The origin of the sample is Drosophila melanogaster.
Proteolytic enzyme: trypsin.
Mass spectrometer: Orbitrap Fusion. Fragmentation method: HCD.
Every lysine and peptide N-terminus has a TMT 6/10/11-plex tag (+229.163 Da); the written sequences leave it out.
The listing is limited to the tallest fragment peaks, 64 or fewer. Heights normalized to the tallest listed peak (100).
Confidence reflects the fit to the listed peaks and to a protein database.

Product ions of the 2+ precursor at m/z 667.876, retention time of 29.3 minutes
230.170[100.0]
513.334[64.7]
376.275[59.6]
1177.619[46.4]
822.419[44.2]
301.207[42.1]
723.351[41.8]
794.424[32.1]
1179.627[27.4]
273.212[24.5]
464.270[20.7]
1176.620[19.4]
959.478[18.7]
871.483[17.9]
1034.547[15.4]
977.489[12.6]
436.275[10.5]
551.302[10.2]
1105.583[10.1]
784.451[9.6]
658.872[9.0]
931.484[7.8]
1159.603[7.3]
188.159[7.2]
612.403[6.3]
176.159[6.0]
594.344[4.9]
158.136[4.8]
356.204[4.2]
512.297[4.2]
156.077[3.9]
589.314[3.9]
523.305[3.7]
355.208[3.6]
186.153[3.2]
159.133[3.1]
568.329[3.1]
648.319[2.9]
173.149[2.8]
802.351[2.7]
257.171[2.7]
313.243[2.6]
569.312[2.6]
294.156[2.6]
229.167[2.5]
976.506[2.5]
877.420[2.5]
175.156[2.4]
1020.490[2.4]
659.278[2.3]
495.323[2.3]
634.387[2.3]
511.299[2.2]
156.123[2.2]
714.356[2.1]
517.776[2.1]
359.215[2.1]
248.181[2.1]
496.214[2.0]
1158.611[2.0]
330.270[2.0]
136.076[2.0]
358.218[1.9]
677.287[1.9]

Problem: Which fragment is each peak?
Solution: 376.275 y1, 513.334 y2, 612.403 y3, 784.451 y5, 871.483 y6, 1034.547 y7, 517.776 y7++, 301.207 b1, 464.270 b2, 551.302 b3, 723.351 b5, 822.419 b6, 959.478 b7, 495.323 y2-H2O, 648.319 b4-H2O, 273.212 a1, 436.275 a2, 523.305 a3, 794.424 a6, 931.484 a7, 658.872 parent-H2O++, 294.156 int. GVH, 136.076 Y immonium, 230.170 cleaved tag

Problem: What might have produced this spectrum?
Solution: AYSDGVHK (confident, 98%)

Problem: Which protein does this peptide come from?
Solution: Probable citrate synthase, mitochondrial (Cs1, Q9W401), residues 185 to 192; the same sequence is also encoded elsewhere (other genes: 1).

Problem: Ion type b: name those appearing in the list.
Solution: b1, b2, b3, b5, b6 and b7.

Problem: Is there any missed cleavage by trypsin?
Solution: No missed sites.

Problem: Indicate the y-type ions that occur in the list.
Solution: y1, y2, y3, y5, y6 and y7.